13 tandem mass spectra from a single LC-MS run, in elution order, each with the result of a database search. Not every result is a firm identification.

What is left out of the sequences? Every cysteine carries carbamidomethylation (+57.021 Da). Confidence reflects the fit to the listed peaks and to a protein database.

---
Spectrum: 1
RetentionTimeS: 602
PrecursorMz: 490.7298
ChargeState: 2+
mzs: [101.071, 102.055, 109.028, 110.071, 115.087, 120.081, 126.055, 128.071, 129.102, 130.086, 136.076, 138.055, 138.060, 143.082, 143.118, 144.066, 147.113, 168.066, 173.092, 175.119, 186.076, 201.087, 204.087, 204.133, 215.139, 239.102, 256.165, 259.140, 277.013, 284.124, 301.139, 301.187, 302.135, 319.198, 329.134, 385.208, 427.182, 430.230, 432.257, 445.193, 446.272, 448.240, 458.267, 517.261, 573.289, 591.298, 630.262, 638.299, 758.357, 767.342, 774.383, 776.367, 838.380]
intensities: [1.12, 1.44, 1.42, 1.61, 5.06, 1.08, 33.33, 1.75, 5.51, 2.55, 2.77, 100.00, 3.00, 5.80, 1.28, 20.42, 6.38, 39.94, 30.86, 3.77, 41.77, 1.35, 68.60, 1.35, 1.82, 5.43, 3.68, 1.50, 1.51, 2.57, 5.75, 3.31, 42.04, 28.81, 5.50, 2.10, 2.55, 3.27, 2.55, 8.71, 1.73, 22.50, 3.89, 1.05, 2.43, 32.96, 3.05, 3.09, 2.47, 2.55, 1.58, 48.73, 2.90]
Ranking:
1. AAAEAM[Oxidation]AMAK - uncertain, 45%
2. AAAEAMAM[Oxidation]AK - outside chance, 20%
Positional isomers that this scan does not fully resolve.
Measured neutral mass: 979.445 Da
Interpreted peaks, assuming the first: 147.113 = y(1); 638.299 = y(6); 767.342 = y(7); 838.380 = y(8); 143.082 = b(2); 129.102 = y(1)-H2O; 130.086 = y(1)-NH3; 774.383 = y(8)-CH4SO; 115.087 = a(2); 102.055 = Imm-E

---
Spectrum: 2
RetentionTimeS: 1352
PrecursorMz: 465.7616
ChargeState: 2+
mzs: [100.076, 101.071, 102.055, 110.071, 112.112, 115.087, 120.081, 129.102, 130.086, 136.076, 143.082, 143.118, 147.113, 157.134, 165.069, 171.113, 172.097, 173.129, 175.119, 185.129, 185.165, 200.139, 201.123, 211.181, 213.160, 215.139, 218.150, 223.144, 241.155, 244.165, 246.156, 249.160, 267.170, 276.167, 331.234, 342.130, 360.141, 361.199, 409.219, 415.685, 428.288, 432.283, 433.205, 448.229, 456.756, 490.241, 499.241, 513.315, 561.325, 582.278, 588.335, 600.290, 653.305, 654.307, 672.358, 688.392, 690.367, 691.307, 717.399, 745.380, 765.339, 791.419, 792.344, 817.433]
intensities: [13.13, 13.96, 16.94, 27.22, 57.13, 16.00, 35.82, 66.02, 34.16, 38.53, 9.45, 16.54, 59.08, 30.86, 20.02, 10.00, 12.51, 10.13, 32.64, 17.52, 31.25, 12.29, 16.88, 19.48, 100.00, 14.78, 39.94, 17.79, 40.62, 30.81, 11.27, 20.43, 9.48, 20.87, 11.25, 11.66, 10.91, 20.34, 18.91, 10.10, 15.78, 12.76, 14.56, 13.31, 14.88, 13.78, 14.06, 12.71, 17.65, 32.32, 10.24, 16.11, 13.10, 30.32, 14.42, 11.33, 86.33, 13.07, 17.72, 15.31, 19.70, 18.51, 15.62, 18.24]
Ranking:
1. [Delta:H(2)C(2)]-ITEETLAK - probable, 85%
Cleavages seen: 7 of 7
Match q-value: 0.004
Measured neutral mass: 929.509 Da
Interpreted peaks: 147.113 = y(1); 218.150 = y(2); 331.234 = y(3); 432.283 = y(4); 561.325 = y(5); 690.367 = y(6); 791.419 = y(7); 241.155 = b(2); 499.241 = b(4); 600.290 = b(5); 129.102 = y(1)-H2O; 130.086 = y(1)-NH3; 200.139 = y(2)-H2O; 201.123 = y(2)-NH3; 672.358 = y(6)-H2O; 223.144 = b(2)-H2O; 582.278 = b(5)-H2O; 112.112 = a(1); 213.160 = a(2); 456.756 = parent-H2O²⁺; 157.134 = int LA-CO; 185.129 = int LA; 215.139 = int TL; 342.130 = int TEE-H2O; 360.141 = int TEE; 102.055 = Imm-E

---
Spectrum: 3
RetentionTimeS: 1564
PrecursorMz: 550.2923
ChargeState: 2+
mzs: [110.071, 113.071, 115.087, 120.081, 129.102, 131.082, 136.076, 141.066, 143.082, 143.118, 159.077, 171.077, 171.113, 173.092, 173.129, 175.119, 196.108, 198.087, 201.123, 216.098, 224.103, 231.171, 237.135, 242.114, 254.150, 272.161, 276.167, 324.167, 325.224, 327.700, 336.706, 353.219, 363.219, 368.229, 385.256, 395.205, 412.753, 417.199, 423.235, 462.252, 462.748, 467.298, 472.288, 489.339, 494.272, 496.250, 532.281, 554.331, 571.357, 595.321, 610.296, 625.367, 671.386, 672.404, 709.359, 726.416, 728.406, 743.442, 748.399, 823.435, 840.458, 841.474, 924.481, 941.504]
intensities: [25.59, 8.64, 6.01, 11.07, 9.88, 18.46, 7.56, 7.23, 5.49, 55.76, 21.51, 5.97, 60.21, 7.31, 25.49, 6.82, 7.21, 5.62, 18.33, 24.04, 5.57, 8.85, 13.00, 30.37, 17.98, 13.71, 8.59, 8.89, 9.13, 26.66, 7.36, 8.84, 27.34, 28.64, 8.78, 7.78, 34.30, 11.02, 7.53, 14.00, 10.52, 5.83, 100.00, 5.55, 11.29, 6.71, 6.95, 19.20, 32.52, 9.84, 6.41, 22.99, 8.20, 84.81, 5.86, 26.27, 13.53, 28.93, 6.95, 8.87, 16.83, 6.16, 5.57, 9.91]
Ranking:
1. GTTNTASVHVL - secure, 99%
Cleavages seen: 8 of 10
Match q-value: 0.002
Measured neutral mass: 1098.570 Da
Termini: one end was not made by the enzyme
Interpreted peaks: 231.171 = y(2); 368.229 = y(3); 467.298 = y(4); 554.331 = y(5); 625.367 = y(6); 726.416 = y(7); 840.458 = y(8); 941.504 = y(9); 159.077 = b(2); 823.435 = y(8)-NH3; 924.481 = y(9)-NH3; 462.252 = y(9)-H2O²⁺; 462.748 = y(9)-NH3²⁺; 141.066 = b(2)-H2O; 242.114 = b(3)-H2O; 131.082 = a(2); 324.167 = int SVH; 395.205 = int ASVH; 423.235 = int SVHV; 110.071 = Imm-H

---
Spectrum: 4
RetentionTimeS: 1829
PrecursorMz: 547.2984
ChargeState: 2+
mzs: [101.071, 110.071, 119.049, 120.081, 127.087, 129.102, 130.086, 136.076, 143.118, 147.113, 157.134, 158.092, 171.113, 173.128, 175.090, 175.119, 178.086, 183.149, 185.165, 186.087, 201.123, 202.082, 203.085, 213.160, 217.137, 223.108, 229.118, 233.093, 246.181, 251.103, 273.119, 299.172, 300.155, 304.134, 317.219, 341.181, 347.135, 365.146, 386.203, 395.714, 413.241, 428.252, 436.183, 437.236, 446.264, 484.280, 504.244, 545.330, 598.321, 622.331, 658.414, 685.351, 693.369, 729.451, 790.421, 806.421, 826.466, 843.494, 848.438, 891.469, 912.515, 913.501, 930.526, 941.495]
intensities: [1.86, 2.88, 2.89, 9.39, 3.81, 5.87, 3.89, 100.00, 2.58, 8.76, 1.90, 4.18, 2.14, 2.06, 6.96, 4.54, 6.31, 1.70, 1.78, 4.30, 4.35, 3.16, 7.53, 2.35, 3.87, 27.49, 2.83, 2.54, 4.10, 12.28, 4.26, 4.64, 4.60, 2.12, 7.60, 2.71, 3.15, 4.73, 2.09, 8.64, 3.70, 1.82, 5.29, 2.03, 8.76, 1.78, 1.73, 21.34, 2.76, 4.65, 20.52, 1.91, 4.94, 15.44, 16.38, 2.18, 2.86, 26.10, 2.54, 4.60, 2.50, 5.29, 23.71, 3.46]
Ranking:
1. YSNAIVEAVK - secure, 99%
Cleavages seen: 9 of 9
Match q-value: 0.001
Measured neutral mass: 1092.582 Da
Termini: one end was not made by the enzyme
Interpreted peaks: 147.113 = y(1); 246.181 = y(2); 317.219 = y(3); 446.264 = y(4); 545.330 = y(5); 658.414 = y(6); 729.451 = y(7); 843.494 = y(8); 930.526 = y(9); 251.103 = b(2); 365.146 = b(3); 436.183 = b(4); 129.102 = y(1)-H2O; 130.086 = y(1)-NH3; 428.252 = y(4)-H2O; 826.466 = y(8)-NH3; 413.241 = y(8)-H2O²⁺; 912.515 = y(9)-H2O; 913.501 = y(9)-NH3; 233.093 = b(2)-H2O; 347.135 = b(3)-H2O; 223.108 = a(2); 143.118 = int AV-CO; 158.092 = int NA-CO; 171.113 = int AV; 185.165 = int IV-CO; 186.087 = int NA; 201.123 = int VE-CO; 202.082 = int SN; 213.160 = int IV; 229.118 = int VE; 273.119 = int SNA; 299.172 = int NAI; 300.155 = int VEA; 386.203 = int SNAI; 136.076 = Imm-Y

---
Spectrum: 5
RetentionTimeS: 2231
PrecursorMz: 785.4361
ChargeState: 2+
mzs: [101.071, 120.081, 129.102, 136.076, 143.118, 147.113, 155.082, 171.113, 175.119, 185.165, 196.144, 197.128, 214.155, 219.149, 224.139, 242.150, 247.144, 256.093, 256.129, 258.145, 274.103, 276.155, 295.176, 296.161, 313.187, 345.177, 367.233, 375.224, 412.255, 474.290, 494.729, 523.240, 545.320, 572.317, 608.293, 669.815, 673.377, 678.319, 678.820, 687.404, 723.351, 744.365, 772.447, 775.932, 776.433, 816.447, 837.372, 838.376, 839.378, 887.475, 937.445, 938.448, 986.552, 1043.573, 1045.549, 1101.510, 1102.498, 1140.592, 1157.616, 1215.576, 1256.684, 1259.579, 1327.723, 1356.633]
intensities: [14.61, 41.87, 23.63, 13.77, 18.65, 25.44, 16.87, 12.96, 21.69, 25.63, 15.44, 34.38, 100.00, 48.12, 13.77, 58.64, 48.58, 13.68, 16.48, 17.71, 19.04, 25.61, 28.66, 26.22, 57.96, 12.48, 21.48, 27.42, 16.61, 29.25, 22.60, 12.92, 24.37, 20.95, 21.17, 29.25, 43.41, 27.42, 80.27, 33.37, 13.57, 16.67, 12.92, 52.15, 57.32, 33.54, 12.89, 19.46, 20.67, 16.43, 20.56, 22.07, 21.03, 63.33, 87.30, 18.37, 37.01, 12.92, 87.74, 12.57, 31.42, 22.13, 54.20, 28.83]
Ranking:
1. QIAVNGGLEGGVVVEK via the M+1 peak - secure, 99%
Cleavages seen: 11 of 15
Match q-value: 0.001
Measured neutral mass: 1568.858 Da (M+1 peak)
Interpreted peaks: 147.113 = y(1); 276.155 = y(2); 375.224 = y(3); 474.290 = y(4); 687.404 = y(7); 816.447 = y(8); 986.552 = y(10); 1043.573 = y(11); 1157.616 = y(12); 1256.684 = y(13); 1327.723 = y(14); 242.150 = b(2); 313.187 = b(3); 412.255 = b(4); 129.102 = y(1)-H2O; 258.145 = y(2)-H2O; 1140.592 = y(12)-NH3; 224.139 = b(2)-H2O; 295.176 = b(3)-H2O; 296.161 = b(3)-NH3; 101.071 = a(1); 214.155 = a(2); 775.932 = parent-H2O²⁺; 143.118 = int AV-CO; 171.113 = int AV; 776.433 = parent-H2O²⁺ isotope

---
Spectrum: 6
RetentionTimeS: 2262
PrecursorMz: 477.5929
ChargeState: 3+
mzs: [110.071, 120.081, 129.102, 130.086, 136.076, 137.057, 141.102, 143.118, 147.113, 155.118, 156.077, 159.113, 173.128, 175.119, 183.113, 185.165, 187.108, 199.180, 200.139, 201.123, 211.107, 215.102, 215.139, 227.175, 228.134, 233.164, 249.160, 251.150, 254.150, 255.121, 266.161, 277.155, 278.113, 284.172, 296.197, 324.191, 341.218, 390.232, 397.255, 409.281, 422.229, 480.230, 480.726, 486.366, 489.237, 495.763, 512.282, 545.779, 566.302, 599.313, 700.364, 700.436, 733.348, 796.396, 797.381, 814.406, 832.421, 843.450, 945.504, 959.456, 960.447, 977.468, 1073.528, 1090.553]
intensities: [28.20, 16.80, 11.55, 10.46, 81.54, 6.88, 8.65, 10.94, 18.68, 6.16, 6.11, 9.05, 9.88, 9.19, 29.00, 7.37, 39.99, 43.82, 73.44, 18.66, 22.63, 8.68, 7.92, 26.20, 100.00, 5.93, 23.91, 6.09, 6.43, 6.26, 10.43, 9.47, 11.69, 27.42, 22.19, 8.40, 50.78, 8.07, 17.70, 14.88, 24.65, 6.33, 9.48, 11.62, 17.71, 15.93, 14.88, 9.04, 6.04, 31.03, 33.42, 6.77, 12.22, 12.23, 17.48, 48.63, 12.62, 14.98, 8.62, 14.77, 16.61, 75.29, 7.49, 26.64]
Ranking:
1. INLLYNTSDLHK - secure, 99%
Cleavages seen: 10 of 11
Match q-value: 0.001
Measured neutral mass: 1429.757 Da
Termini: one end was not made by the enzyme
Interpreted peaks: 147.113 = y(1); 284.172 = y(2); 397.255 = y(3); 512.282 = y(4); 599.313 = y(5); 700.364 = y(6); 814.406 = y(7); 977.468 = y(8); 489.237 = y(8)²⁺; 1090.553 = y(9); 545.779 = y(9)²⁺; 228.134 = b(2); 341.218 = b(3); 129.102 = y(1)-H2O; 130.086 = y(1)-NH3; 266.161 = y(2)-H2O; 796.396 = y(7)-H2O; 797.381 = y(7)-NH3; 959.456 = y(8)-H2O; 960.447 = y(8)-NH3; 480.230 = y(8)-H2O²⁺; 480.726 = y(8)-NH3²⁺; 1073.528 = y(9)-NH3; 211.107 = b(2)-NH3; 324.191 = b(3)-NH3; 200.139 = a(2); 199.180 = int LL-CO; 227.175 = int LL; 249.160 = int LY-CO; 251.150 = int LH; 277.155 = int LY; 278.113 = int YN; 110.071 = Imm-H; 136.076 = Imm-Y

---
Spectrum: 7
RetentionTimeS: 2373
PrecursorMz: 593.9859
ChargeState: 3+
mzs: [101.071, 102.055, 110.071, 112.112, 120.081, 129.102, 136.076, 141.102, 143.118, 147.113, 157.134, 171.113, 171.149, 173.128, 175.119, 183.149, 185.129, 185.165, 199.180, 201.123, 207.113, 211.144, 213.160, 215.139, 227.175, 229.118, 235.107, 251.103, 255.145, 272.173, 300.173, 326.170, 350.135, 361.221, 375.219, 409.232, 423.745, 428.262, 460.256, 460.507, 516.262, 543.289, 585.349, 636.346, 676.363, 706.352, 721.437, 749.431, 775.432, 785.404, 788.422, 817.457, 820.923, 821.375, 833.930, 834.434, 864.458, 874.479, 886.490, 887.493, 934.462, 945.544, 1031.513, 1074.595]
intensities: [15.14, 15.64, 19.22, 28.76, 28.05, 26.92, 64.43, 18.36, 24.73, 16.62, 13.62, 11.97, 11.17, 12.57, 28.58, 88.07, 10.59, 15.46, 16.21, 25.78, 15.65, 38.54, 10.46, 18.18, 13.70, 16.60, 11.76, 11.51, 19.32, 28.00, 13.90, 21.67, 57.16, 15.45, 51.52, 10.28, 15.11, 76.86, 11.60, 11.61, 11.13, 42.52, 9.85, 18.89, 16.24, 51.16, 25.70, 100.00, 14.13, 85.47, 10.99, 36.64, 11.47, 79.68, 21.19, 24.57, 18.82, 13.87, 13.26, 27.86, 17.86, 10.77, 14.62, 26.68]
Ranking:
1. [Delta:H(2)C(2)]-LAGERPVPIDYDGVPR - favoured, 70%
Measured neutral mass: 1778.936 Da
Interpreted peaks: 175.119 = y(1); 272.173 = y(2); 428.262 = y(4); 543.289 = y(5); 706.352 = y(6); 821.375 = y(7); 934.462 = y(8); 1031.513 = y(9); 516.262 = y(9)²⁺; 785.404 = y(14)²⁺; 820.923 = y(15)²⁺; 211.144 = b(2); 749.431 = b(7); 375.219 = b(7)²⁺; 423.745 = b(8)²⁺; 1074.595 = b(10); 255.145 = y(2)-NH3; 112.112 = a(1); 183.149 = a(2); 721.437 = a(7); 201.123 = int ID-CO; 229.118 = int ID; 326.170 = int PID; 102.055 = Imm-E; 136.076 = Imm-Y

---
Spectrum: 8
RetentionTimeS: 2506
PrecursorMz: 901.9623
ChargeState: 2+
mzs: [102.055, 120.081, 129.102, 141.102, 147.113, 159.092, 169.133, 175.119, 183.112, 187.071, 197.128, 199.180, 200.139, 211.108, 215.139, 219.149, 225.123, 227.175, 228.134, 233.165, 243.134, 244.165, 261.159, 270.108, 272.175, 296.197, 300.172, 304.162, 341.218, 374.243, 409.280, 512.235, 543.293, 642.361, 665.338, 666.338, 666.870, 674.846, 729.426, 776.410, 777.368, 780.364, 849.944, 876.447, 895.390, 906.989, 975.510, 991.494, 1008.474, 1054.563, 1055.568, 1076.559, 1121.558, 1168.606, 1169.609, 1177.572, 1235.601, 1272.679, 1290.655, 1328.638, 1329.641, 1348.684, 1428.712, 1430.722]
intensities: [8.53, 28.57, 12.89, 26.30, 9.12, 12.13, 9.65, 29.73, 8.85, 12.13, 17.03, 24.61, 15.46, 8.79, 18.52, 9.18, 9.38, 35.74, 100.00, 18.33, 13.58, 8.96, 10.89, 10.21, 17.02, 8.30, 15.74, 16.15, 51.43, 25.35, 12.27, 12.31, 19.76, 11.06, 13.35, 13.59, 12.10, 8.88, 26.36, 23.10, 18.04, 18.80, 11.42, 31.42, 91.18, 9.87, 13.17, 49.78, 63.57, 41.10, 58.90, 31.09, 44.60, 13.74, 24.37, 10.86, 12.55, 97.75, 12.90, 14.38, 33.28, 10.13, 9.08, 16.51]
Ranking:
1. ELEGTPVTVVTASVDER via the M+1 peak - secure, 99%
Cleavages seen: 8 of 16
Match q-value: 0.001
Measured neutral mass: 1801.910 Da (M+1 peak)
Interpreted peaks: 175.119 = y(1); 304.162 = y(2); 777.368 = y(7); 876.447 = y(8); 975.510 = y(9); 1076.559 = y(10); 1272.679 = y(12); 243.134 = b(2); 225.123 = b(2)-H2O; 512.235 = b(5)-H2O; 102.055 = a(1); 215.139 = a(2)

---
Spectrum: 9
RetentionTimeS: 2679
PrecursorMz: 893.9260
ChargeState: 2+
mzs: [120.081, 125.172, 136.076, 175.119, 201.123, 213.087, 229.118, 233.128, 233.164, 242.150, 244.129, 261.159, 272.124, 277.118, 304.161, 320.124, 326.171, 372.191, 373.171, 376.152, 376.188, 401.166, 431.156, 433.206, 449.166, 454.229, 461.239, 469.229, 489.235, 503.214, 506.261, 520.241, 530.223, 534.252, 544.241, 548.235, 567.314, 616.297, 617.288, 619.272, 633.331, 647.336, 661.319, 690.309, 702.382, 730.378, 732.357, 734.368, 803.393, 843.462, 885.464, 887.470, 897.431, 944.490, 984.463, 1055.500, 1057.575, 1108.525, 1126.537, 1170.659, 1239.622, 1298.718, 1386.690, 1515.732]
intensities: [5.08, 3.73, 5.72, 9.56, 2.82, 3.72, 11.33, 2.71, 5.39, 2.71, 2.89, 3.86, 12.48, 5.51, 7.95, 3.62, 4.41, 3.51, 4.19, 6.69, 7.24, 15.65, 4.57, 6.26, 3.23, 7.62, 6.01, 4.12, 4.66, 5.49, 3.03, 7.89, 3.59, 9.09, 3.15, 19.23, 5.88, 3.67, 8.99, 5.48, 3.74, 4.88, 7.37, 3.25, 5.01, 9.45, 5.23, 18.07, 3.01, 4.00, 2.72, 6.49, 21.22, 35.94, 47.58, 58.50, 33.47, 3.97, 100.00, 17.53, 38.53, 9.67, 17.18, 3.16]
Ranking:
1. GDVEFIAASYSINDER via the M+1 peak - favoured, 70%
Measured neutral mass: 1785.837 Da (M+1 peak)
Interpreted peaks: 175.119 = y(1); 304.161 = y(2); 272.124 = b(3); 401.166 = b(4); 548.235 = b(5); 661.319 = b(6); 732.357 = b(7); 803.393 = b(8); 530.223 = b(5)-H2O; 244.129 = a(3); 373.171 = a(4); 520.241 = a(5); 120.081 = Imm-F; 136.076 = Imm-Y

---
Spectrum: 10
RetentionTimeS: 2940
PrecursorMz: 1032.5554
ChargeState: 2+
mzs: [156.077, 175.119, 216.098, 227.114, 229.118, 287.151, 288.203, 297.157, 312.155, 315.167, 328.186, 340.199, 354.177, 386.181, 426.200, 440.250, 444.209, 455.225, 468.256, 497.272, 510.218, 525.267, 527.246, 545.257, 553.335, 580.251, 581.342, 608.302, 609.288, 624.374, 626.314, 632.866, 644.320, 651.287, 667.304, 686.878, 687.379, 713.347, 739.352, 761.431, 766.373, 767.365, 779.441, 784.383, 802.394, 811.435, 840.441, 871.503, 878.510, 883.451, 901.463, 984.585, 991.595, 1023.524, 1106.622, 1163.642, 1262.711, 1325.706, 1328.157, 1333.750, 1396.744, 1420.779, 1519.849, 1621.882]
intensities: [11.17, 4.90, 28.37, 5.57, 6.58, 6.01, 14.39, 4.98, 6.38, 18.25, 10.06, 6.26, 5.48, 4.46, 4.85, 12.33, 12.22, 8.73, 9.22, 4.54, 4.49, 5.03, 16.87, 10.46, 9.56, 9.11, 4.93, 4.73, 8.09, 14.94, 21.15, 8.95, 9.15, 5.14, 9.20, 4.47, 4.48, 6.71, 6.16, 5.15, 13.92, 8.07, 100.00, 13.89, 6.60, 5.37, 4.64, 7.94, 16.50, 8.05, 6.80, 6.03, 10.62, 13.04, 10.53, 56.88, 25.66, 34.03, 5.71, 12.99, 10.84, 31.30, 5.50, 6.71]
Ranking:
1. TNVETVSAVGDLVPTLQLAH - secure, 99%
Cleavages seen: 17 of 19
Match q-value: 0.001
Measured neutral mass: 2063.096 Da
Termini: one end was not made by the enzyme
Interpreted peaks: 156.077 = y(1); 227.114 = y(2); 340.199 = y(3); 468.256 = y(4); 581.342 = y(5); 779.441 = y(7); 878.510 = y(8); 991.595 = y(9); 1106.622 = y(10); 1163.642 = y(11); 1262.711 = y(12); 1333.750 = y(13); 1420.779 = y(14); 1519.849 = y(15); 216.098 = b(2); 315.167 = b(3); 444.209 = b(4); 545.257 = b(5); 644.320 = b(6); 802.394 = b(8); 901.463 = b(9); 761.431 = y(7)-H2O; 297.157 = b(3)-H2O; 426.200 = b(4)-H2O; 527.246 = b(5)-H2O; 626.314 = b(6)-H2O; 713.347 = b(7)-H2O; 784.383 = b(8)-H2O; 883.451 = b(9)-H2O; 229.118 = int VE; 328.186 = int DLV; 440.250 = int PTLQ; 553.335 = int PTLQL; 624.374 = int PTLQLA

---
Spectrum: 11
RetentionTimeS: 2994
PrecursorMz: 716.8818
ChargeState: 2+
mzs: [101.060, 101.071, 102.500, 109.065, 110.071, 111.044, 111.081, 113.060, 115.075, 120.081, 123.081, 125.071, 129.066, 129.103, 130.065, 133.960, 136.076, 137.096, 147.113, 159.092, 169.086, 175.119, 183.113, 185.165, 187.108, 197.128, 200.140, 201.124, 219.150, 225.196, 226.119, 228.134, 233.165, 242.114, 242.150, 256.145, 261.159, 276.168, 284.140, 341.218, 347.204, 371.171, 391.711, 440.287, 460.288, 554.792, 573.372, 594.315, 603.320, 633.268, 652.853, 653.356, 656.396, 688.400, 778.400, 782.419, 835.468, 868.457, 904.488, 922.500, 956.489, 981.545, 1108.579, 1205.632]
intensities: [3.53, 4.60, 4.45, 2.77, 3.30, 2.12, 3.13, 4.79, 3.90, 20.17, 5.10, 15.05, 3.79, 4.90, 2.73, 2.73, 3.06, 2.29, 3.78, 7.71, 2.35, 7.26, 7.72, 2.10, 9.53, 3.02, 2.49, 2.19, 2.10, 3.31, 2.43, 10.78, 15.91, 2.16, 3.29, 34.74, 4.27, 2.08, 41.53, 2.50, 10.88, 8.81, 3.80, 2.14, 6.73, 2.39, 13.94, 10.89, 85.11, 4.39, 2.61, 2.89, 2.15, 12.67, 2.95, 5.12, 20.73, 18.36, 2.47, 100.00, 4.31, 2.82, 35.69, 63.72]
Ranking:
1. GAVPWSFDLIATR - secure, 99%
Cleavages seen: 11 of 12
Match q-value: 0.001
Measured neutral mass: 1431.749 Da
Termini: one end was not made by the enzyme
Interpreted peaks: 175.119 = y(1); 276.168 = y(2); 347.204 = y(3); 460.288 = y(4); 573.372 = y(5); 688.400 = y(6); 835.468 = y(7); 922.500 = y(8); 1108.579 = y(9); 554.792 = y(9)²⁺; 1205.632 = y(10); 603.320 = y(10)²⁺; 652.853 = y(11)²⁺; 129.066 = b(2); 228.134 = b(3); 904.488 = y(8)-H2O; 594.315 = y(10)-H2O²⁺; 101.071 = a(2); 200.140 = a(3); 197.128 = int VP; 256.145 = int PW-CO; 284.140 = int PW; 371.171 = int PWS; 633.268 = int PWSFD; 120.081 = Imm-F; 159.092 = Imm-W; 653.356 = y(11)²⁺ isotope

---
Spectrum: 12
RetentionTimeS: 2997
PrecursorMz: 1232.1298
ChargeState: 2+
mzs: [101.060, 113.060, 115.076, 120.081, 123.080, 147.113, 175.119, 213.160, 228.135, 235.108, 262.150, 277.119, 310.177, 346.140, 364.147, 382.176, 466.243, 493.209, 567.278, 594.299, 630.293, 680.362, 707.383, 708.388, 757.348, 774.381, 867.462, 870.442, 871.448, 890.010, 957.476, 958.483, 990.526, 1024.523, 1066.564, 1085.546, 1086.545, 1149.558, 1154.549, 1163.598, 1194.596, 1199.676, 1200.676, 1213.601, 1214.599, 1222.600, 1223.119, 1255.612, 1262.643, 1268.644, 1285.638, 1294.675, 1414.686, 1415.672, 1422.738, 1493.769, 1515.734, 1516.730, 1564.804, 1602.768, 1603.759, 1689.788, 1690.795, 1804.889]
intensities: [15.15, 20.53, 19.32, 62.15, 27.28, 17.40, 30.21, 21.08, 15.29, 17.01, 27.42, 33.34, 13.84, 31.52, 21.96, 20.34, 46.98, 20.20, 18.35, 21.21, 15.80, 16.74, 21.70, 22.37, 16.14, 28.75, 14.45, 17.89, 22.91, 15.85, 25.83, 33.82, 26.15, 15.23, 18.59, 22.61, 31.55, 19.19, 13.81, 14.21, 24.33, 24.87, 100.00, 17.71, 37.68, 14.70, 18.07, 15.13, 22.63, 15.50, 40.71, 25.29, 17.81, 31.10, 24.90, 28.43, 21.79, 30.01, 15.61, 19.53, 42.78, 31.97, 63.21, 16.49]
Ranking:
1. IVGGIEEAEAAQVEAQSVLEQYK via the M+2 peak - uncertain, 45%
2. IVGGIEEAEAAQ[Deamidated]VEAQSVLEQYK via the M+1 peak - outside chance, 20%
Either deamidation, or the instrument picked a heavier isotope.
Measured neutral mass: 2462.245 Da (M+2 peak)
Interpreted peaks, assuming the first: 147.113 = y(1); 310.177 = y(2); 567.278 = y(4); 680.362 = y(5); 1194.596 = y(10); 213.160 = b(2)

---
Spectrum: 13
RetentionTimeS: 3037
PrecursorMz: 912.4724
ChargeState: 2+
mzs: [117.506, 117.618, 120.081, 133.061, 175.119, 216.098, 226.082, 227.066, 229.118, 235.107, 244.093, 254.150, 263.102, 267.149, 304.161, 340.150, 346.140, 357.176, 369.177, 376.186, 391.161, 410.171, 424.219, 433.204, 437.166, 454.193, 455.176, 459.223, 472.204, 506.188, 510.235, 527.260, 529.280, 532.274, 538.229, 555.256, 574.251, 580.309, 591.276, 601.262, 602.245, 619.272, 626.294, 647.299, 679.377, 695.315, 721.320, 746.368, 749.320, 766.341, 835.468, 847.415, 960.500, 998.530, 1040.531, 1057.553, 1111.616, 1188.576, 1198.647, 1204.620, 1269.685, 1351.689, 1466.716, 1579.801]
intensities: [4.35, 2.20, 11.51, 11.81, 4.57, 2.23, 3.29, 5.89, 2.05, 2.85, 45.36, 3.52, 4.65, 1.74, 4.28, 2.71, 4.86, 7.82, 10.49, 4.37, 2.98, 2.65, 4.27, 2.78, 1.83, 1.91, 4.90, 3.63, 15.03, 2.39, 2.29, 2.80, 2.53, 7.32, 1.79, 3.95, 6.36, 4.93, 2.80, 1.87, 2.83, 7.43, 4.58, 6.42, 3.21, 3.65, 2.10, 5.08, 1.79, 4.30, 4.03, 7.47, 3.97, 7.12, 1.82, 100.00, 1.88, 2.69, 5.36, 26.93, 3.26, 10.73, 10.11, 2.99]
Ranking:
1. [Delta:H(2)C(2)]-INDWASIYGVVGVGYGK - outside chance, 30%
2. [Delta:H(2)C(2)]-LNDWASIYGVVGVGYGK - outside chance, 10%
These differ only by I and L, which have the same mass.
Measured neutral mass: 1822.930 Da
Interpreted peaks, assuming the first: 424.219 = y(4); 580.309 = y(6); 679.377 = y(7); 835.468 = y(9); 998.530 = y(10); 1111.616 = y(11); 1198.647 = y(12); 1269.685 = y(13); 254.150 = b(2); 369.177 = b(3); 555.256 = b(4); 626.294 = b(5); 538.229 = b(4)-NH3; 695.315 = b(6)-H2O; 527.260 = a(4)

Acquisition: Proteins were proteolysed with trypsin. Instrument used: Orbitrap Exploris 480. Fragmentation used: HCD.